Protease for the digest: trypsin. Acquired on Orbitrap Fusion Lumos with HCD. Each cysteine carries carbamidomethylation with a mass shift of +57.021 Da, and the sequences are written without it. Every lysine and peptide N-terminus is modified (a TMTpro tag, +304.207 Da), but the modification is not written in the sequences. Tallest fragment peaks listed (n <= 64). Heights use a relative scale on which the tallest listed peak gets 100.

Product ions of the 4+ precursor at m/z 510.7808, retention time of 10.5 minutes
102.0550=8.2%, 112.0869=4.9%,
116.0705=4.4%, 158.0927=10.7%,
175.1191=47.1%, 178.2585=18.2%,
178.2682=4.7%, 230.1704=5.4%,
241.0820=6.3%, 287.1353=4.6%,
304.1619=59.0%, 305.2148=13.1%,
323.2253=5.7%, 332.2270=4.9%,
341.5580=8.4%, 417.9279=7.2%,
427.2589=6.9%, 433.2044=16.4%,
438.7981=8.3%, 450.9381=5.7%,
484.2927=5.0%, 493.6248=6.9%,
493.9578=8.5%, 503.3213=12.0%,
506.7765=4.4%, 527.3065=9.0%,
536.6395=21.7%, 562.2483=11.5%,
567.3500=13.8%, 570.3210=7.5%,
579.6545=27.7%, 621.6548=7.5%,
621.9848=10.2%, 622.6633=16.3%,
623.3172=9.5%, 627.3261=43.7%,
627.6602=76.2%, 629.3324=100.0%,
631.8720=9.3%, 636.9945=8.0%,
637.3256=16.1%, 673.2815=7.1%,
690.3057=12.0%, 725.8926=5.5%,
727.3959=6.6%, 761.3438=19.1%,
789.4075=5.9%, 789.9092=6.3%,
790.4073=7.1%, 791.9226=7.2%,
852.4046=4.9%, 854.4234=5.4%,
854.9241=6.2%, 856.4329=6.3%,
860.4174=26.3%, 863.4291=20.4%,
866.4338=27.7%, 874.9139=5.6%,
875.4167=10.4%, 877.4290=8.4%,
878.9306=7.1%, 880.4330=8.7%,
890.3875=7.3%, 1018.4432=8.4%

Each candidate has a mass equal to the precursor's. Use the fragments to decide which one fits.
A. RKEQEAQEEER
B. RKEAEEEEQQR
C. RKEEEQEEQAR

A.

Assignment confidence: 0.99
Peak annotations:
- 304.16: y2
- 175.12: y1
- 579.65: b9^3+
- 536.64: b8^3+
- 761.34: y6
- 433.20: y3
- 622.66: b10^3+
- 567.35: b4-NH3^2+
- 305.21: cleaved tag
- 503.32: b3-NH3^2+
- 690.31: y5
- 562.25: y4
- 158.09: y1-NH3
- 631.87: b5-NH3^2+
- 493.96: b7^3+ M+1
- 1018.44: y8
- 341.56: b3^3+
- 438.80: b2-NH3^2+
- 102.06: imm. E
- 890.39: y7
- 673.28: y5-NH3
- 427.26: b5^3+
- 493.62: b7^3+
- 450.94: b6^3+
- 112.09: imm. R-NH3
- 287.14: y2-NH3